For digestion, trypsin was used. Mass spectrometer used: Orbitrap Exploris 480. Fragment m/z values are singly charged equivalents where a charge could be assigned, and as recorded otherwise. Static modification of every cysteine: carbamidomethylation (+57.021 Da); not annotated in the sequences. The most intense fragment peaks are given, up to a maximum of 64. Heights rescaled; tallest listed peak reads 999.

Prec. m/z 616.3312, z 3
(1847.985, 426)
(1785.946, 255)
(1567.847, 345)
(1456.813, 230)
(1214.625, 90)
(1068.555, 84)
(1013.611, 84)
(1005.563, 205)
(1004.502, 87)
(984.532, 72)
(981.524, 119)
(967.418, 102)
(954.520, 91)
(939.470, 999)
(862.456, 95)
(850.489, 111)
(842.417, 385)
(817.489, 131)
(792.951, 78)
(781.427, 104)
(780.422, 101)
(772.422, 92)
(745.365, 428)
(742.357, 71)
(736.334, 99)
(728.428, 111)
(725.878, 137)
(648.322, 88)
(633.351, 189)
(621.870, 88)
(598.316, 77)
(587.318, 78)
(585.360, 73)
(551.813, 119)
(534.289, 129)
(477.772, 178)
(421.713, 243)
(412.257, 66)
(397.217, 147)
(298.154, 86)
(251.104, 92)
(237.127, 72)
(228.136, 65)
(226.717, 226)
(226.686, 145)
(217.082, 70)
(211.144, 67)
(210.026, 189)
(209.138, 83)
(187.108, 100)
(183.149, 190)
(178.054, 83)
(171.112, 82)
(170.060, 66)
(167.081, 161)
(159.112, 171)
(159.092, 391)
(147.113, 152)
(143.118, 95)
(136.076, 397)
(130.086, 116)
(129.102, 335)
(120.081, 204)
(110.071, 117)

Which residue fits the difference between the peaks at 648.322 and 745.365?
The match is proline (P): gap 97.043, residue mass 97.053.

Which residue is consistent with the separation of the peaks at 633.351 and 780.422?
The observed gap, 147.071, agrees with the residue mass of phenylalanine (F), 147.068.

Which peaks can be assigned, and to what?
H immonium: 110.07
F immonium: 120.08
W immonium: 159.09
a2: 183.15
b2: 211.14
b3: 397.22
y7++: 421.71
b4: 534.29
b9++: 551.81
b5: 633.35
y5: 648.32
y12++: 725.88
y6: 745.37
b6: 780.42
y7: 842.42
y8: 939.47
b8: 1005.56
y10: 1214.63

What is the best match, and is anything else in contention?
PLWHVFKPPPALECR (confidence 99%)

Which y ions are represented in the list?
y5, y6, y7, y8, y10 and y12.